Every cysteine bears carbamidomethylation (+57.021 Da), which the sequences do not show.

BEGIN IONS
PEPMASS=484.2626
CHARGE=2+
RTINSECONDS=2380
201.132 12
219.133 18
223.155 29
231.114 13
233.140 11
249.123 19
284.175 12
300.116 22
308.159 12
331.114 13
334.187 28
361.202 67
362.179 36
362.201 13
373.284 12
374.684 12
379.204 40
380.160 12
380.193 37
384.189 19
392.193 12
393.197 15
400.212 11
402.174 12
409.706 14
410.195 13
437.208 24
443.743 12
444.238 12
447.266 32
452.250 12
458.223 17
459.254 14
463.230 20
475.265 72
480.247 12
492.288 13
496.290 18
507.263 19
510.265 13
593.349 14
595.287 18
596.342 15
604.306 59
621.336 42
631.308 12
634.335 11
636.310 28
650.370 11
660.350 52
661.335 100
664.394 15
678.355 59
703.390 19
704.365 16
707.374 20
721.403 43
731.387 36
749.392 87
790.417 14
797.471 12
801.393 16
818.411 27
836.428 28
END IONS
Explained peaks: 219.133 y2 +SL, 379.204 b3 +QLH, 492.288 b4 +L, 621.336 b5 +E, 678.355 b6 +G, 749.392 b7 +A, 836.428 b8 +S, 458.223 y5-H2O, 361.202 b3-H2O, 362.179 b3-NH3, 604.306 b5-NH3, 660.350 b6-H2O, 661.335 b6-NH3, 731.387 b7-H2O, 818.411 b8-H2O, 409.706 b8-H2O++, 475.265 prec-H2O++, 380.193 internal HLE
Candidates, best first:
- QLHLEGASL | secure
Formula: C42H70N12O14; Mass error: -2.9 ppm; Explained intensity: 51%; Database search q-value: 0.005; From protein: Myosin-10 (MYH10, P35580); Location: 1945-1953; Protein's organism: Homo sapiens; Measured neutral mass: 966.511 Da; Residues the ladder does not order: Q1-H3

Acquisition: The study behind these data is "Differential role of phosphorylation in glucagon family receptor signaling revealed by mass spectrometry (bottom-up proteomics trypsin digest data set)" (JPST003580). Sample source (organism): Homo sapiens. Proteins were subjected to digestion with trypsin.